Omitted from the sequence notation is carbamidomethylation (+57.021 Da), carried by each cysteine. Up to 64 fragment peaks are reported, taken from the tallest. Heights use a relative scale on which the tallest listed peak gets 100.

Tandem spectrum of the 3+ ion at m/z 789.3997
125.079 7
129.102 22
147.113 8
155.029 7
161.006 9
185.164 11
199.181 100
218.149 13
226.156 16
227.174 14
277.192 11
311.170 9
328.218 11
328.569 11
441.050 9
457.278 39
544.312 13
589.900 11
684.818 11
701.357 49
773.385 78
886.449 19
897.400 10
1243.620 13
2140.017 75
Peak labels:
m/z 147.113: y1
m/z 218.149: y2
m/z 457.278: y5
m/z 544.312: y6
m/z 773.385: y8
m/z 886.449: y9
m/z 1243.620: y12
m/z 2140.017: y20
m/z 227.174: b2
m/z 328.218: b3
m/z 129.102: y1-H2O
m/z 199.181: a2
m/z 311.170: internal PAAA
Putative IDs:
* LITAEHDQSKEDLINDSPAAAK	90%
PTMs: none
Elemental formula: C100H164N28O38
Calculated mass: 2365.1761 Da
Mass error: +0.5 ppm
Source protein: O-acyltransferase (LOC113506955, A0A7E5WZI0)
Location: 221-242
Observed mass: 2365.177 Da

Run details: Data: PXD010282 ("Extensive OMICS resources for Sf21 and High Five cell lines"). Species in the dataset: Spodoptera frugiperda and Trichoplusia ni. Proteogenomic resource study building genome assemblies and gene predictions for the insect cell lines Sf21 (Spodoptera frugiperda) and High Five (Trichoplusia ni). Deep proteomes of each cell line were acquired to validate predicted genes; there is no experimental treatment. Sample conditions: strain: High Five; material: cells; extract: tryptic peptides, high pH reversed-phase prefractionated; method: MaxQuant Andromeda peak list, HCD FTMS. Peptides were generated by digestion with trypsin. The software merged each recognised isotope cluster into one peak at charge 1.